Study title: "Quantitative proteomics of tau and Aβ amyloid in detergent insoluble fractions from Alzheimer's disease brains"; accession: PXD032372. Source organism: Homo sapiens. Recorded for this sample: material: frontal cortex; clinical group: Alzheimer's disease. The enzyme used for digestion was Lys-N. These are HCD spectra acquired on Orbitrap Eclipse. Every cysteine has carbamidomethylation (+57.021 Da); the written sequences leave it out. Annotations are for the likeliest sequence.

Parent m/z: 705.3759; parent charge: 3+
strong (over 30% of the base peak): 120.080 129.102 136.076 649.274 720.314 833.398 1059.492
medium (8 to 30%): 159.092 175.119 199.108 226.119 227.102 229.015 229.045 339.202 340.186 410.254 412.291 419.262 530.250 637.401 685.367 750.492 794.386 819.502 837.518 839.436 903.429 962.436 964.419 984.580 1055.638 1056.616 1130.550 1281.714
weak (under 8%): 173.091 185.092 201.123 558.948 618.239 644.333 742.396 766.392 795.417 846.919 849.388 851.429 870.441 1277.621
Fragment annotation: 1059.492 = y9, 720.314 = y6, 833.398 = y7, 120.080 = imm(F), 649.274 = y5, 530.250 = y9^2, 227.102 = int. PE, 962.436 = y8, 637.401 = b6, 837.518 = b8, 226.119 = int. PQ, 412.291 = b4, 199.108 = int. PE-28, 819.502 = b8-18, 984.580 = b9, 340.186 = int. PEI, 794.386 = y14-18^2, 750.492 = b7, 1281.714 = b12, 339.202 = int. PQI, 175.119 = y1, 419.262 = b8^2, 410.254 = b8-18^2, 201.123 = int. IS
Leading candidate: KVLAPQISFAPEIASEEER
Match probability: 99%
Modifications: none
Elemental formula: C94H152N24O31
Mass error: +0.2 ppm
Share of listed intensity explained: 64%
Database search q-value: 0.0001
Source protein: Ribosyldihydronicotinamide dehydrogenase [quinone] (NQO2, P16083)
Organism: Homo sapiens
Neutral mass: 2113.106 Da
Stretches of unproven order: K1-A4, P5-Q6, S15-E18